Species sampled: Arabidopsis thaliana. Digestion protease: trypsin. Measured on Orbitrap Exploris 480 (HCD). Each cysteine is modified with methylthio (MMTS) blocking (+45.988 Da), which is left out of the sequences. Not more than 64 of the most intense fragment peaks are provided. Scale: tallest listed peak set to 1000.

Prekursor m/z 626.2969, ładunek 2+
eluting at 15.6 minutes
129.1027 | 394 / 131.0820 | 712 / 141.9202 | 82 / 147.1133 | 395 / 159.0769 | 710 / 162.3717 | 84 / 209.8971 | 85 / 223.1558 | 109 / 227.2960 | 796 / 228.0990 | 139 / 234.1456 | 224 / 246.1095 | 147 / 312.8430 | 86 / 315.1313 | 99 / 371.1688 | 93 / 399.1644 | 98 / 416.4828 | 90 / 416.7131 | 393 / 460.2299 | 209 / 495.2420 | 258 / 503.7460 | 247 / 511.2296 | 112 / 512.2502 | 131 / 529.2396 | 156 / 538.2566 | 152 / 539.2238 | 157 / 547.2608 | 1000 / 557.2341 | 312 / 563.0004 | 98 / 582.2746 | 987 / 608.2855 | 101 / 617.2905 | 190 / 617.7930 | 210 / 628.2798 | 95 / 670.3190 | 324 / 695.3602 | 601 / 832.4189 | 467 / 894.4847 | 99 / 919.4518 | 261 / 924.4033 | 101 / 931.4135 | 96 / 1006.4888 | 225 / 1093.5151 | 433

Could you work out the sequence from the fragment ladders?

Neutral precursor mass: 1250.579 Da, from m/z 626.2969 at charge 2+.

y series, reading in from the C-terminus, initial value water plus a proton (19.018):
y1 147.1133: +128.0955 = K
y2 234.1456: +87.0323 = S
y? 495.2420: +261.0964 = tentatively F + N, or M(+15.99) + N, order unknown
y? 582.2746: +87.0326 = S
y? 695.3602: +113.0856 = L/I
y? 832.4189: +137.0587 = H
y? 919.4518: +87.0329 = S
y? 1006.4888: +87.0370 = S
y? 1093.5151: +87.0263 = S
Delta (MH+ - last y): 158.07 = tentatively A + S, or G + T, order unknown

b ions in order from the N-terminus, measured from a proton (1.007):
b2 159.0769: +158.0696 = tentatively A + S, or G + T, order unknown
b3 246.1095: +87.0326 = S
b? 557.2341: +311.1246 = a gap of unknown composition
b? 670.3190: +113.0849 = L/I
b? 931.4135: +261.0945 = tentatively F + N, or M(+15.99) + N, order unknown
From: last b ion; to: whole peptide (MH+ - H2O); difference: 302.16 = a gap of unknown composition

The complement of y 495.2420 lies 174.06 from b 931.4135: maybe S + S
The complement of y 234.1456 lies 87.03 from b 931.4135: S

From these steps alone: <gap 158.0696>SSSHLS<gap 174.06>SSK. Mass does not tell L from I, so L stands for either.

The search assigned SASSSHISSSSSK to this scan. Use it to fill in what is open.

SA accounts for the 158.0696 gap (calc. 158.069).
SS accounts for the 174.06 gap (calc. 174.064).
Peptide mass: 1250.574 Da (calculated).

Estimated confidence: 99%
Matched peaks: y(11)^2 (547.2608) | y(6) (582.2746) | a(2) (131.0820) | b(2) (159.0769) | y(7) (695.3602) | y(8) (832.4189) | y(11) (1093.5151) | y(1) (147.1133) | y(1)-18 (129.1027) | y(8)^2 (416.7131) | b(7) (670.3190) | b(6) (557.2341) | y(9) (919.4518) | y(5) (495.2420) | y(10)^2 (503.7460) | y(10) (1006.4888) | y(2) (234.1456) | parent-18^2+i (617.7930) | y(9)^2 (460.2299) | parent-18^2 (617.2905) | b(6)-18 (539.2238) | a(6) (529.2396) | y(11)-18^2 (538.2566) | b(3) (246.1095) | b(3)-18 (228.0990) | b(4)-18 (315.1313) | internal SSSH (399.1644) | b(10) (931.4135)